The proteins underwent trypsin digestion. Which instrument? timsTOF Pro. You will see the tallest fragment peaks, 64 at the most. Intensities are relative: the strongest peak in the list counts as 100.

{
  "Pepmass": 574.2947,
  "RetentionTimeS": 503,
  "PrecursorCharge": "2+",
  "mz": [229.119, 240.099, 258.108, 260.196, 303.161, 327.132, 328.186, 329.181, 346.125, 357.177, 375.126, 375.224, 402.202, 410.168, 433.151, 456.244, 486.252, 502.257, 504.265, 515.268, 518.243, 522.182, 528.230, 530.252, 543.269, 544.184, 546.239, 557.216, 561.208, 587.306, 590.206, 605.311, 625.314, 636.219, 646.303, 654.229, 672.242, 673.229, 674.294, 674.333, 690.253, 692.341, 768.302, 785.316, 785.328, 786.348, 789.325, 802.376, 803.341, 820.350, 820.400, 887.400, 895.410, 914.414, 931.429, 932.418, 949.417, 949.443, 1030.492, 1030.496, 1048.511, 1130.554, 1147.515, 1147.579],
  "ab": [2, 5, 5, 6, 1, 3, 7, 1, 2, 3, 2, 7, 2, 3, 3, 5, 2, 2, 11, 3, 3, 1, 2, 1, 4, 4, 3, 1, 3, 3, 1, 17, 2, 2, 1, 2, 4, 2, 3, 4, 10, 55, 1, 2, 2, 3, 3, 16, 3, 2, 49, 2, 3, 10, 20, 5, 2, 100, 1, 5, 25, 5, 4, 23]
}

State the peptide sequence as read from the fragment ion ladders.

The precursor is at m/z 574.2947, its charge is 2+, and its neutral mass is 1146.575 Da.

The y-ion series, read from the C-terminus, with a start of 19.018 (water plus a proton):
y2 260.196: +241.178 = a gap consistent with K + L/I
y3 375.224: +115.028 = D
y4 504.265: +129.041 = E
y5 605.311: +101.046 = T
y6 692.341: +87.030 = S
y7 820.400: +128.059 = Q
y8 949.443: +129.043 = E
y9 1048.511: +99.068 = V
Subtracting the last y ion from MH+: 99.07 = V

The b series is read from the N-terminus and starts from a proton (1.007):
b ion 328.186: +327.179 = a gap, not read here
b ion 456.244: +128.058 = Q

The steps fix VVEQSTED<gap 241.178>, where a mass stands for residues that they leave open.

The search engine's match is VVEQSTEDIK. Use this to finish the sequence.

IK accounts for the 241.178 gap (calc. 241.179).
Total: 1146.577 Da calculated, 1146.575 Da from the precursor.

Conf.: secure
Fragment annotation: 229.119 [internal VE], 240.099 [internal EQ-H2O], 258.108 [internal EQ], 260.196 [y2], 303.161 [y5²⁺], 328.186 [b3], 346.125 [internal TED], 357.177 [internal VEQ], 375.224 [y3], 433.151 [internal STED], 456.244 [b4], 486.252 [y4-H2O], 504.265 [y4], 587.306 [y5-H2O], 605.311 [y5], 674.333 [y6-H2O], 692.341 [y6], 820.400 [y7], 931.429 [y8-H2O], 932.418 [y8-NH3], 949.443 [y8], 1030.496 [y9-H2O], 1048.511 [y9], 1147.579 [parent]